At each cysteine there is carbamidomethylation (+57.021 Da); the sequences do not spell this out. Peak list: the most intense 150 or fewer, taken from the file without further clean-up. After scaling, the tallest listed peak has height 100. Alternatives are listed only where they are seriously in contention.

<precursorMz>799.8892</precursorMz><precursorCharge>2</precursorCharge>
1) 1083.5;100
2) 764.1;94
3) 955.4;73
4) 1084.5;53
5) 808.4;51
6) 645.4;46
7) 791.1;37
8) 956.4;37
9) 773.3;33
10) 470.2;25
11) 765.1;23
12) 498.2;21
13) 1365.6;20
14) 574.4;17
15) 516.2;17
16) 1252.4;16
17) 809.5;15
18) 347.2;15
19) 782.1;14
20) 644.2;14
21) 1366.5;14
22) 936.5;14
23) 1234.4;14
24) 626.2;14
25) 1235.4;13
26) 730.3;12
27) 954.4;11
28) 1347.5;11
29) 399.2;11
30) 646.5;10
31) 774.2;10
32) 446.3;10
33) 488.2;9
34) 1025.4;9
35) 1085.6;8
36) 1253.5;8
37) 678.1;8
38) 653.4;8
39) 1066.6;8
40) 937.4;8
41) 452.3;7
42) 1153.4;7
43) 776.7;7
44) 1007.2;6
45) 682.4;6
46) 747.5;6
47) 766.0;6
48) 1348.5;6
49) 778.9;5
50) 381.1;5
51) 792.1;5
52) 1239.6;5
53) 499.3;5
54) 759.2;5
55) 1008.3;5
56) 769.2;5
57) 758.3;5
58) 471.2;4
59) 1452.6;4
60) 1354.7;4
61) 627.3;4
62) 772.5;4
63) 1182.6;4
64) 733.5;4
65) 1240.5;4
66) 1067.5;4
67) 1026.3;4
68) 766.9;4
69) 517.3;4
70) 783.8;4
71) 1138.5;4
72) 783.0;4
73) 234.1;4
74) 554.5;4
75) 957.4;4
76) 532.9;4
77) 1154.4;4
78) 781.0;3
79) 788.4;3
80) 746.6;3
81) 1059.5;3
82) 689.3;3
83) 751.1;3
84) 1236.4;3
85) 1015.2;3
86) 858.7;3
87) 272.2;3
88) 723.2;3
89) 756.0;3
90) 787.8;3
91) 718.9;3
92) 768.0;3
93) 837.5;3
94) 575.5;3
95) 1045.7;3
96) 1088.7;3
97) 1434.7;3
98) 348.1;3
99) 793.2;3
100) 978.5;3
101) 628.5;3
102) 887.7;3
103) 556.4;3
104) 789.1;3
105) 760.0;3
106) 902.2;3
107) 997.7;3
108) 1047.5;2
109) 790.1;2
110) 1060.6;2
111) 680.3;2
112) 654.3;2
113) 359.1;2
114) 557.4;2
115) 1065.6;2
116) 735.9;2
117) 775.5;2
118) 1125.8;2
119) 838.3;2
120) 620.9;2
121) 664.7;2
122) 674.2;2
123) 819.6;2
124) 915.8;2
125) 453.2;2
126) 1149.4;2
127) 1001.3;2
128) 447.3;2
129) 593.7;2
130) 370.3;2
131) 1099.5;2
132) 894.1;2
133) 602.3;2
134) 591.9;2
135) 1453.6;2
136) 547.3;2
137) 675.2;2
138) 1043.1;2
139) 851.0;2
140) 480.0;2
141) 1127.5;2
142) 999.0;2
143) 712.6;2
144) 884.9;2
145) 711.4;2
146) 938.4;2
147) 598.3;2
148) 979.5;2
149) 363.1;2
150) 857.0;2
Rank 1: EDDGVQFYAQVISK - 99%
Mods: none
Formula: C71H107N17O25
Mass error: +0.9 ppm
Matched intensity: 57%
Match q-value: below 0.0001
Protein match: Microcompartment protein EutL (eutL, A0AAC9QXG6)
Residues: 114-127
Taxon: Eubacterium limosum
Order not shown by the fragments: E1-D2, S13-K14
Labelled peaks: y2 +SK = 234.1, y3 +I = 347.2, y4 +V = 446.3, y5 +Q = 574.4, y6 +A = 645.4, y7 +Y = 808.4, y8 +F = 955.4, y9 +Q = 1083.5, y10 +V = 1182.6, y11 +G = 1239.6, y12 +D = 1354.7, y12^2+ = 678.1, b5 = 516.2, b6 +Q = 644.2, b8 +FY = 954.4, b9 +A = 1025.4, b10 +Q = 1153.4, b11 +V = 1252.4, b12 +I = 1365.6, y9-H2O = 1065.6, b4-H2O = 399.2, b5-H2O = 498.2, b6-H2O = 626.2, b7-H2O = 773.3, b11-H2O = 1234.4, a5 = 488.2, prec-H2O^2+ = 791.1, y4 isotope = 447.3, b5-H2O isotope = 499.3, b5 isotope = 517.3, y5 isotope = 575.5, y6 isotope = 646.5, y7 isotope = 809.5, y8 isotope = 956.4, b9 isotope = 1026.3, y9 isotope = 1084.5, b10 isotope = 1154.4, y11 isotope = 1240.5, b11 isotope = 1253.5, b12 isotope = 1366.5

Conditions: The sample was sourced from Eubacterium limosum. Sample conditions: strain: ATCC 8486; genome: CP019962.1; material: cells; treatment: gamma-butyrobetaine as growth substrate; dose: 50 mM; medium: defined anaerobic low salt medium. Proteins were digested with trypsin. Recorded on Orbitrap Fusion. MS2 resolution: low (0.5 m/z tolerance).